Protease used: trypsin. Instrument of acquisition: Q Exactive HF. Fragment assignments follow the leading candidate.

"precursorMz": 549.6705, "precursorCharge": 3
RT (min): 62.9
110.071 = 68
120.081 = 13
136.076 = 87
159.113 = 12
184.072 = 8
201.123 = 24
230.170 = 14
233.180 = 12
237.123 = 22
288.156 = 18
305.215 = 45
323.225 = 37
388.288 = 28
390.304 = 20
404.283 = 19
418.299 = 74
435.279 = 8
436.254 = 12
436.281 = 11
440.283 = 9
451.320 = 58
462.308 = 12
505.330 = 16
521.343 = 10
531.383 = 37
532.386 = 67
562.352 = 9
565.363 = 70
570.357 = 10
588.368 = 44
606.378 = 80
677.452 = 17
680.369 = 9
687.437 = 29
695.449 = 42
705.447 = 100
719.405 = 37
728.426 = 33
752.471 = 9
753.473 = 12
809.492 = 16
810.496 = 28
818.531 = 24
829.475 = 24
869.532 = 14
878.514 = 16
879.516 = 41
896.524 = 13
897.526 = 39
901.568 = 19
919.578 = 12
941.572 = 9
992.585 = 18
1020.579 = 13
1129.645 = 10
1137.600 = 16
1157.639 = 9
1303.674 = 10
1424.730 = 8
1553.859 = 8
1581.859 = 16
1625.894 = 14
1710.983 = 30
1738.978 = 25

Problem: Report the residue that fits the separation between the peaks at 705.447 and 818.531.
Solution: Taking the difference yields 113.084, in agreement with leucine or isoleucine (L/I), residue mass 113.084.

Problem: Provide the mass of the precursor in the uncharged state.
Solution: 1645.990 Da, where the mass equals 3 times (m/z − 1.00728).

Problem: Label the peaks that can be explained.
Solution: y1 451.320, y2 565.363, y3 728.426, y4 829.475, b1 404.283, b2 505.330, b3 606.378, b4 705.447, b5 818.531, b6 919.578, b3-H2O 588.368, b4-H2O 687.437, b6-H2O 901.568, a4 677.452, immonium Y 136.076, intact tag 305.215

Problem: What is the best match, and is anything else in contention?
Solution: (tmtpro)-VTTVITYNK(tmtpro)
Conf.: confident

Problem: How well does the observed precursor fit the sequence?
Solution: The m/z calculates to 549.6706, so the error is -0.2 ppm.

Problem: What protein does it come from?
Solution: Sortilin-related VPS10 domain containing receptor 2 (Sorcs2, D3ZW09), residues 470 to 478.

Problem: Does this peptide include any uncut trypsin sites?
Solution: No missed cleavages.